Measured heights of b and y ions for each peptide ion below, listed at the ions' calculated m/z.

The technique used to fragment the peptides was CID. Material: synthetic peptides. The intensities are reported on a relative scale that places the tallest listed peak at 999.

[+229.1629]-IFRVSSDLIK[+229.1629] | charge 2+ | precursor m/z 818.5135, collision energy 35
343.254	50	b1
376.276	380	y1
489.360	90	y2
490.323	40	b2
495.805	40	y7^2+
517.795	90	b7^2+
574.337	30	b8^2+
602.444	969	y3
630.879	40	b9^2+
646.424	80	b3
647.390	50	y9^2+
717.471	60	y4
745.492	30	b4
804.503	60	y5
832.524	10	b5
891.535	80	y6
919.556	20	b6
990.603	100	y7
1034.583	999	b7
1146.704	20	y8
1147.667	90	b8
1260.751	190	b9
1293.773	30	y9

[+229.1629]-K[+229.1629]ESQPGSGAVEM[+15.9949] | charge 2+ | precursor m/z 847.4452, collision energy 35
586.837	80	b7^2+
587.428	80	b1
615.348	80	b8^2+
650.867	280	b9^2+
700.401	679	b10^2+
716.471	120	b2
763.329	440	y8
764.922	999	b11^2+
803.503	160	b3
931.561	559	b4
1085.635	40	b6
1172.668	80	b7
1300.726	40	b9
1399.795	160	b10

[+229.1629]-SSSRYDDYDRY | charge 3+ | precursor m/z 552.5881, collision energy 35
324.187	108	b4^2+
338.182	351	y2
404.234	27	b2
405.719	27	b5^2+
453.209	135	y3
463.232	783	b6^2+
491.266	81	b3
520.746	999	b7^2+
602.278	81	b8^2+
616.273	459	y4
659.791	756	b9^2+
670.281	27	y10^2+
731.299	297	y5
737.842	27	b10^2+
846.326	81	y6
1009.390	54	y7

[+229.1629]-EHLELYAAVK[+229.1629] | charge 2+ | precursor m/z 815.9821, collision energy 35
359.213	410	b1
376.276	500	y1
426.245	70	b5^2+
475.344	280	y2
496.272	440	b2
507.777	40	b6^2+
511.808	10	y7^2+
543.295	70	b7^2+
546.381	340	y3
568.350	10	y8^2+
578.814	10	b8^2+
609.356	350	b3
617.418	709	y4
628.348	60	b9^2+
636.879	70	y9^2+
738.398	999	b4
780.482	709	y5
851.482	490	b5
893.566	569	y6
1014.546	420	b6
1022.608	529	y7
1085.583	490	b7
1135.692	380	y8
1156.620	310	b8
1255.688	250	b9
1272.751	250	y9

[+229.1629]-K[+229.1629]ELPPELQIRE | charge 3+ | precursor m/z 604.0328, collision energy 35
294.218	70	b1^2+
358.739	999	b2^2+
415.281	759	b3^2+
417.246	20	y3
442.745	70	y7^2+
463.807	150	b4^2+
491.272	370	y8^2+
545.304	40	y4
576.855	230	b6^2+
587.428	20	b1
633.397	100	b7^2+
658.388	160	y5
697.426	250	b8^2+
716.471	100	b2
753.968	50	b9^2+
787.431	40	y6
829.555	220	b3
832.019	10	b10^2+
884.484	210	y7
981.536	549	y8
1094.620	80	y9
1223.663	20	y10

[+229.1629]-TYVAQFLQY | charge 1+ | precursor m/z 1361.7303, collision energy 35
494.281	110	b2
593.350	260	b3
664.387	260	b4
792.445	599	b5
939.514	869	b6
1031.520	10	y8
1052.598	899	b7
1180.656	999	b8